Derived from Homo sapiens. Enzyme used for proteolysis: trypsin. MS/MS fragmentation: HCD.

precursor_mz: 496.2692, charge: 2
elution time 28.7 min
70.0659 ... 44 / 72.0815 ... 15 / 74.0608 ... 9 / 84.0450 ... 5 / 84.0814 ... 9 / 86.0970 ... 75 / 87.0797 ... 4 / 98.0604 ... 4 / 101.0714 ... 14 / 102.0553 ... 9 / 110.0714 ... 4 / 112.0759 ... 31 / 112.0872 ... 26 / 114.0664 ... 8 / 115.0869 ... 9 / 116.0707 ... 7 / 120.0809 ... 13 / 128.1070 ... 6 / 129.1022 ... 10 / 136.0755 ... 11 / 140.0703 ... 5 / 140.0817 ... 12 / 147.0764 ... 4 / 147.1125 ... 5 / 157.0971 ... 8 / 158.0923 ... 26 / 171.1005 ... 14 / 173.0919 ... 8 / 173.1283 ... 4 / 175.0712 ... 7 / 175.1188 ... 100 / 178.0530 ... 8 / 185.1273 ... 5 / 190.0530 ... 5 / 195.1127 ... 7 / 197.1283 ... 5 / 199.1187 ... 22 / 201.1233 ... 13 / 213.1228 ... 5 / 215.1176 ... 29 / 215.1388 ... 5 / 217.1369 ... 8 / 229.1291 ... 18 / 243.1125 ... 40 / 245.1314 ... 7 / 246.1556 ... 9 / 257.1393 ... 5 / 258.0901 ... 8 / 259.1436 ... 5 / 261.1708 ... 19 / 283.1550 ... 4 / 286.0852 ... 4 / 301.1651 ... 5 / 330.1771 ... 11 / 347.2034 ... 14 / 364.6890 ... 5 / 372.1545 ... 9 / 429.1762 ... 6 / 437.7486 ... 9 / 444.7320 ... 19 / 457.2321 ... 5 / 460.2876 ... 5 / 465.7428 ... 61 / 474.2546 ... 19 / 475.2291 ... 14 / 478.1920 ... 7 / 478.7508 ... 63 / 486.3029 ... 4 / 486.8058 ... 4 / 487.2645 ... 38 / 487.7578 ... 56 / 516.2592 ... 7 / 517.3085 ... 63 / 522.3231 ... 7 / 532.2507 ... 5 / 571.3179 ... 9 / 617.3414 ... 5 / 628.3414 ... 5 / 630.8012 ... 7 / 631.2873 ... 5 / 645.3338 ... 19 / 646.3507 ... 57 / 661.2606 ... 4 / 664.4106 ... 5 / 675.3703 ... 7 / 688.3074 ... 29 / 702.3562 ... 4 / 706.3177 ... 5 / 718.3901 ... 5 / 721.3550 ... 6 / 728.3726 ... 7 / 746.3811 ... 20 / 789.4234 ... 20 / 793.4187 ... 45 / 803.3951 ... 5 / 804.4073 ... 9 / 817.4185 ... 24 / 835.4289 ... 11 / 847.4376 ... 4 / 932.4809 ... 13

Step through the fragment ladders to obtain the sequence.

Precursor (2+) at m/z 496.2692: neutral mass 990.524 Da.

y series read C-terminus first; origin at water plus a proton (19.018):
y1 175.1188: +156.1010 = R
y2 246.1556: +71.0368 = A
y3 347.2034: +101.0478 = T
y4 460.2876: +113.0842 = L/I
y5 517.3085: +57.0209 = G
y6 646.3507: +129.0422 = E
y7 793.4187: +147.0680 = F
From: last y ion; to: whole peptide (MH+); difference: 198.11 = a gap that could be P + T

Series: b; read from: N-terminus; start: a proton (1.007):
b 199.1187: +198.1114 = a gap that could be P + T
b 475.2291: +276.1104 = a gap that could be E + F
b 532.2507: +57.0216 = G
b 645.3338: +113.0831 = L/I
b 746.3811: +101.0473 = T
b 817.4185: +71.0374 = A
MH+ less water exceeds the last b ion by 156.10, corresponding to R

Putting the steps together: <gap 198.1114>FEGLTAR. This is not a full sequence. Leu and Ile weigh the same, so both are written L.

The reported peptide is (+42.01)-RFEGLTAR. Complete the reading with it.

Gap 198.1114 -> (+42.01)-R (198.112)
Calculated mass 990.525 Da; observed 990.524 Da.

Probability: 99%
Peaks accounted for: y1 (175.12), y2 (246.16), y3 (347.20), y4 (460.29), y5 (517.31), y6 (646.35), y7 (793.42), b1 (199.12), b3 (475.23), b4 (532.25), b5 (645.33), b6 (746.38), b7 (817.42), y1-NH3 (158.09), y2-NH3 (229.13), y3-NH3 (330.18), y6-H2O (628.34), b6-H2O (728.37), b6-H2O++ (364.69), a5 (617.34), a6 (718.39), a7 (789.42), parent-H2O++ (487.26), parent-NH3++ (487.76), internal TA (173.09), internal LT-H2O (197.13), internal LT (215.14), immonium T (74.06), immonium E-H2O (84.05), immonium L/I (86.10), immonium E (102.06), immonium R-NH3 (112.09), immonium F (120.08)